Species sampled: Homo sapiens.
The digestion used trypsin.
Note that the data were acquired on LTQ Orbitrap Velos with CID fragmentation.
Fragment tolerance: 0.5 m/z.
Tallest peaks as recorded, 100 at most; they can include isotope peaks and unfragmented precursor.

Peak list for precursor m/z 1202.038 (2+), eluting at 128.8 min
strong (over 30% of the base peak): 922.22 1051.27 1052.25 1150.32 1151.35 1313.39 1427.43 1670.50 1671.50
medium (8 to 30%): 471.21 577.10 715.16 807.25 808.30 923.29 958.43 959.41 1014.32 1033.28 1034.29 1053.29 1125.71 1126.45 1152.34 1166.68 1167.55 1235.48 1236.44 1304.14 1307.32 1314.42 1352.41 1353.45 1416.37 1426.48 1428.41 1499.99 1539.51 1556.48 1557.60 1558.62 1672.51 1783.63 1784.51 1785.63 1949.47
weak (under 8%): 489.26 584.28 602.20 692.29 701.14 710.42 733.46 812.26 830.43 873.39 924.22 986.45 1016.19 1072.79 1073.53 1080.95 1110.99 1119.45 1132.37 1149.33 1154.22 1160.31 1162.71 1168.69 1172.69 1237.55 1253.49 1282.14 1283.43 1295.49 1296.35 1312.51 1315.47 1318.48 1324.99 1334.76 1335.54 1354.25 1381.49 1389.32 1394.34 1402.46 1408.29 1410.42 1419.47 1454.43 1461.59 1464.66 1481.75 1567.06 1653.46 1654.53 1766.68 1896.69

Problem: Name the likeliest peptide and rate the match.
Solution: ELYTLLNENYVEDDDNMFR(+10.01)
Chance of being right: 99%

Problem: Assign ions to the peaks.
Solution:
b4-H2O+ 489.26
y4+ 577.10
b5-H2O+ 602.20
y5+ 692.29
b6-H2O+ 715.16
y6+ 807.25
b7-NH3+ 830.43
y7+ 922.22
y7+ 13C 923.29
b8-H2O+ 958.43
y8-H2O+ 1033.28
y8+ 1051.27
y8+ 13C 1052.25
b9-NH3+ 1073.53
y17++ 1080.95
y9-H2O+ 1132.37
y9+ 1150.32
y9+ 13C 1151.35
b10-H2O+ 1235.48
b10+ 1253.49
y10-H2O+ 1295.49
y10-NH3+ 1296.35
y10+ 1313.39
y10+ 13C 1314.42
b11-NH3+ 1335.54
b11+ 1352.41
y11-NH3+ 1410.42
y11+ 1427.43
y11+ 13C 1428.41
b12-NH3+ 1464.66
y12-NH3+ 1539.51
y12+ 1556.48
y12+ 13C 1557.60
y13-NH3+ 1653.46
y13-NH3+ 13C 1654.53
y13+ 1670.50
y13+ 13C 1671.50
y14-NH3+ 1766.68
y14+ 1783.63
y14+ 13C 1784.51
y15+ 1896.69

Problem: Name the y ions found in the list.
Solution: y4, y5, y6, y7, y8, y9, y10, y11, y12, y13, y14, y15 and y17.

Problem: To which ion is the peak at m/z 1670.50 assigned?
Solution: m/z 1670.50, ion y13+, the last 13 residues (NENYVEDDDNMFR), charge 1+.